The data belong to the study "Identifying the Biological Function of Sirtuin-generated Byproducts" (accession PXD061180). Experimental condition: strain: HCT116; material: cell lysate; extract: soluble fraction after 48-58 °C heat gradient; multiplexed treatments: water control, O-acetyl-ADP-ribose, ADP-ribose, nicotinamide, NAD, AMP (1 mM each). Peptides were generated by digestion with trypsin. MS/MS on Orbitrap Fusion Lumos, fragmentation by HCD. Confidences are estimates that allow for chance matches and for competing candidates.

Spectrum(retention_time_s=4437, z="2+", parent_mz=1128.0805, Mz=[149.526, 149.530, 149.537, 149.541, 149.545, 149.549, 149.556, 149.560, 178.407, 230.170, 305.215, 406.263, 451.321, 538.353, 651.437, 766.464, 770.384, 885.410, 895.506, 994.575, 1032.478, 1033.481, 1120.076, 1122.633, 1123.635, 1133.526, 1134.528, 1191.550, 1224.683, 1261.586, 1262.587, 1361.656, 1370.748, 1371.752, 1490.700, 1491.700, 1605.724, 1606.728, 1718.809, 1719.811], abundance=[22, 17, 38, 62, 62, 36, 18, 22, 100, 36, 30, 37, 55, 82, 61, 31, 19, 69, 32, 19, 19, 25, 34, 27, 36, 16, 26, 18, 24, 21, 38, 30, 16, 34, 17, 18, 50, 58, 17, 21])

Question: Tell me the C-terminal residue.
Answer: Lysine (K).

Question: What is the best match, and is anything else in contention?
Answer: [TMTpro]-TC[Carbamidomethyl]GFDFTGAVEDISK[TMTpro]
Confidence: 0.99
Close rivals: none

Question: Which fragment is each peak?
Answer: y2 538.353, b5 885.410, y3 651.437, y1 451.321, b1 406.263, y8 isotope 1123.635, y5 895.506, y4 766.464, intact tag 305.215, y8 1122.633, b9 1261.586, b4 770.384, b6 1032.478, y6 994.575, y10 1370.748, b7 1133.526